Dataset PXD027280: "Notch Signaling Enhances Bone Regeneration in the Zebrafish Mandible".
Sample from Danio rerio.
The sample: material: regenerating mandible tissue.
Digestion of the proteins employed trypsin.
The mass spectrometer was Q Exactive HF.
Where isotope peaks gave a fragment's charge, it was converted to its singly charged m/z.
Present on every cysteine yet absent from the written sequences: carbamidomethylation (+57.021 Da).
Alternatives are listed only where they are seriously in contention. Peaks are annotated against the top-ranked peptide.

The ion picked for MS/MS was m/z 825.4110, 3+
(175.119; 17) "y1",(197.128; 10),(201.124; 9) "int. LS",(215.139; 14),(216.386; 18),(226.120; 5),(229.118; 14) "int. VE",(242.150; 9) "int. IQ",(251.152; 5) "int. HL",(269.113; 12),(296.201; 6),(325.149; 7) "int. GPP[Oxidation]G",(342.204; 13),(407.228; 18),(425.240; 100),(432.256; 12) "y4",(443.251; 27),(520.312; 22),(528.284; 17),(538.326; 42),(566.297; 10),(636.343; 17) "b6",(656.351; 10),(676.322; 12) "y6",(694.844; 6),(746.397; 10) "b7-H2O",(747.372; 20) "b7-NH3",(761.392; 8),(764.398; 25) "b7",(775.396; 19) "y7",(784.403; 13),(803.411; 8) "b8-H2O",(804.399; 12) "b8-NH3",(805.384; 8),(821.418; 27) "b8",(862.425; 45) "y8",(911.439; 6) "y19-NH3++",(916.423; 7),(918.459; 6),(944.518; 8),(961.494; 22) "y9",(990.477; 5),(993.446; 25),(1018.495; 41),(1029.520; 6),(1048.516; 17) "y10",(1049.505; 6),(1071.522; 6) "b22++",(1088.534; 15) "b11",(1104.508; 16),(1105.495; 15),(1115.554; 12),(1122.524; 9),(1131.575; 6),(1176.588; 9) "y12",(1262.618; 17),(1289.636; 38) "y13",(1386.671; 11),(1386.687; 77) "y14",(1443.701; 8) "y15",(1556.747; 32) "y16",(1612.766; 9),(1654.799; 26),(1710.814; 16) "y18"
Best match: QHLSGIQGPP[Oxidation]GPP[Oxidation]GASVSVEDVASR
Confidence: fairly confident
Theoretical neutral mass: 2473.2197 Da
Mass error: -3.5 ppm
Matched intensity: 47%
Bond coverage: 16 of 24
From protein: Uncharacterized protein col17a1b (col17a1b, A0A8N7UTE7)
Location: 1125-1149
Organism: Danio rerio
Precursor neutral mass: 2473.211 Da